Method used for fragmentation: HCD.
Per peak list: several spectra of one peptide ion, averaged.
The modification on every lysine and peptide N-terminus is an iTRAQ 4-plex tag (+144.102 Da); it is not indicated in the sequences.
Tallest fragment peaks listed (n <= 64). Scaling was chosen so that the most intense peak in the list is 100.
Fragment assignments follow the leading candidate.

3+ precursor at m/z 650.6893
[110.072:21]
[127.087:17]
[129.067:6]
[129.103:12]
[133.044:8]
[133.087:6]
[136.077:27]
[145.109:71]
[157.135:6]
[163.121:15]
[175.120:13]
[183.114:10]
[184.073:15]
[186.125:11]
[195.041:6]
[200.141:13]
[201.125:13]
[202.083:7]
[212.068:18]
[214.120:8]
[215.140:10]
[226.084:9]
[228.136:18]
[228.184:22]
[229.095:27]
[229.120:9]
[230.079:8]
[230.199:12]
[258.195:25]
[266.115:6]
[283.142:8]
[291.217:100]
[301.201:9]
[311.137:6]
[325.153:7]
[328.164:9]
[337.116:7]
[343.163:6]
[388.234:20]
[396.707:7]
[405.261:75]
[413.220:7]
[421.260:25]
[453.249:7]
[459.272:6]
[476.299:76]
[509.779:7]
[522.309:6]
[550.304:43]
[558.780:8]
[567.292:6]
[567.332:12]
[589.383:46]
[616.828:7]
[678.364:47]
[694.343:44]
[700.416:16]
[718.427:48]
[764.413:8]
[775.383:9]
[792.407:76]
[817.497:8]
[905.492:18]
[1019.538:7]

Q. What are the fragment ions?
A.
291.217 → y_1
405.261 → y_2
476.299 → y_3
589.383 → y_4
718.427 → y_5
817.497 → y_6
258.195 → b_1
421.260 → b_2
550.304 → b_3
678.364 → b_4
792.407 → b_5
905.492 → b_6
1019.538 → b_7
388.234 → y_2-NH3
459.272 → y_3-NH3
700.416 → y_5-H2O
775.383 → b_5-NH3
230.199 → a_1
522.309 → a_3
764.413 → a_5
186.125 → internal NV-CO
200.141 → internal NI-CO
201.125 → internal VE-CO
214.120 → internal NV
228.136 → internal NI
229.095 → internal NN
229.120 → internal VE
325.153 → internal NVE-H2O
328.164 → internal NNV
343.163 → internal NVE
136.077 → Imm-Y
145.109 → cleaved tag

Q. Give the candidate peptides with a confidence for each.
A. IYEQNINNVELANK
Confidence in the match: secure